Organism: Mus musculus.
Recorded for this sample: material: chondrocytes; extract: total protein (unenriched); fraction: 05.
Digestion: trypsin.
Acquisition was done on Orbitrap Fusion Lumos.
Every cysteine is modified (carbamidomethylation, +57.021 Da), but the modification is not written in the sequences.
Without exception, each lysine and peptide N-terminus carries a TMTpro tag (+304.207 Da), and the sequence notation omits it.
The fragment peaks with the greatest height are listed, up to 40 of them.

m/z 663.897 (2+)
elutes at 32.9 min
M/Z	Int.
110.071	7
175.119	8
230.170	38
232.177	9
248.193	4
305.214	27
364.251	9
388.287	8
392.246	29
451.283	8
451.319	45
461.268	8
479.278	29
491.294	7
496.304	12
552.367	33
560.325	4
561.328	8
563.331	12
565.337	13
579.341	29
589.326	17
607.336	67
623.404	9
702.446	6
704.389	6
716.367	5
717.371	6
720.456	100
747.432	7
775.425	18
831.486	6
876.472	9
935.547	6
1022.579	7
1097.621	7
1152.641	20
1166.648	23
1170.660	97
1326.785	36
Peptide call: SSQPATK (prob. 99%)
PTMs: only the fixed ones; Molecular formula: C45[13C]14H101N11[15N]4O18; Calculated monoisotopic mass: 1325.7800 Da; Matched intensity: 63%; Bonds covered: 6 of 6; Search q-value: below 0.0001; From protein: Golgin subfamily A member 3 (Golga3, P55937); Residues: 174-180; Organism: Mus musculus; Measured neutral mass: 1325.779 Da; Residues whose order the peaks leave open: none
Ion assignments: 305.214: cleaved tag, 364.251: a1, 392.246: b1, 451.283: a2, 451.319: y1, 461.268: b2-18, 479.278: b2, 552.367: y2, 579.341: a3, 589.326: b3-18, 607.336: b3, 623.404: y3, 702.446: y4-18, 704.389: b4, 720.456: y4, 747.432: a5, 775.425: b5, 831.486: y5-17, 876.472: b6, 935.547: y6, 1326.785: precursor